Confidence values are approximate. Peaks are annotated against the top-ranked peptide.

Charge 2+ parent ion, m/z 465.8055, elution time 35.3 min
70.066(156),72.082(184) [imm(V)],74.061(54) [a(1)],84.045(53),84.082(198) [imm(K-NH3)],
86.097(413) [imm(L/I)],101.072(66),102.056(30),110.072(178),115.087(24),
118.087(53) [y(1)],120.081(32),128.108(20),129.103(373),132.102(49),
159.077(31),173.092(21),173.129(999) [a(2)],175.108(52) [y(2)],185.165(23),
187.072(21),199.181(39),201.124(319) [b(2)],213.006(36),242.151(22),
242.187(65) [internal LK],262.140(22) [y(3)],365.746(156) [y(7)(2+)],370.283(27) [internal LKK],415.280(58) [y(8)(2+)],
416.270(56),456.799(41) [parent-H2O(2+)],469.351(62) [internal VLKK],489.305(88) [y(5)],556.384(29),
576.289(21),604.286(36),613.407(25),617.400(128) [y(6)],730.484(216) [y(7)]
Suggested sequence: TVLKKVSGV [99%]
Monoisotopic mass: 929.5910 Da; Error: +5.9 ppm; Matched intensity: 70%; Bond coverage: 7 of 8; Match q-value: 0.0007; Precursor neutral mass: 929.596 Da; Residues whose order the peaks leave open: K5-V6

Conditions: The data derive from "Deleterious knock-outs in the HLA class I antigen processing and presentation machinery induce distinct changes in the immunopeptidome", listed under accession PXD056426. The sample was prepared from Homo sapiens. Sample details: strain: HAP1; material: cultured cells; extract: HLA class I immunopeptides (W6/32 immunoprecipitation). Protease treatment was omitted before the peptides were measured. The spectra come from Q Exactive HF, and fragmentation was by HCD.